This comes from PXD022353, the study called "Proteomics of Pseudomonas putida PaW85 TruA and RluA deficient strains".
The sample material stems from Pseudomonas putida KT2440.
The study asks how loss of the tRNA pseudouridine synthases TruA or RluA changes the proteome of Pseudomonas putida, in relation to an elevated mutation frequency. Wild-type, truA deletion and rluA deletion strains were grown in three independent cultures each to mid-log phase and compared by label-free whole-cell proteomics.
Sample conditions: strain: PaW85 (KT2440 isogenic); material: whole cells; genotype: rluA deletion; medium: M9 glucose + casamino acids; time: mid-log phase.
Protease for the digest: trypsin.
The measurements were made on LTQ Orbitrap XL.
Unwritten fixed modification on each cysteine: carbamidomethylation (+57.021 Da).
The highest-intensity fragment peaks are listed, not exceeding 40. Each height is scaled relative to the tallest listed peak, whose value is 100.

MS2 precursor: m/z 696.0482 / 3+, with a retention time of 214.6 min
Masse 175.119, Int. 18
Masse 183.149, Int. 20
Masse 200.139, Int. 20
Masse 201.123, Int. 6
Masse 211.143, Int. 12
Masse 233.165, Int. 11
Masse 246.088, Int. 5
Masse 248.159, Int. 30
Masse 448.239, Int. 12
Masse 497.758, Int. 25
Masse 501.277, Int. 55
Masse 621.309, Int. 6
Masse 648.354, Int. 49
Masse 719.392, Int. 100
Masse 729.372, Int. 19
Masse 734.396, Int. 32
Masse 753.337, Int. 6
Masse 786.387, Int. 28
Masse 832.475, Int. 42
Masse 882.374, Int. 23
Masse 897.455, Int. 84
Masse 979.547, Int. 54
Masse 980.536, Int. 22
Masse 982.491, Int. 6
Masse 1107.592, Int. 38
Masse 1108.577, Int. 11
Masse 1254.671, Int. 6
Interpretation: NIGQHALYPLFIASLAETK, 99%
Modifications: none | Explained intensity: 72% | Bond coverage: 10 of 18 | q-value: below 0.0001 | Precursor neutral mass: 2085.123 Da | Order not fixed by the main ion series: N1-A6, S14-L15, A16-E17, T18-K19
Peaks accounted for: 183.149 = internal-PL-CO | 200.139 = a2 | 201.123 = internal-SL | 211.143 = internal-PL | 248.159 = y2 | 448.239 = y4 | 497.758 = b9++ | 621.309 = b6 | 648.354 = y6 | 719.392 = y7 | 734.396 = b7 | 832.475 = y8 | 897.455 = b8 | 979.547 = y9 | 1107.592 = b10 | 1254.671 = b11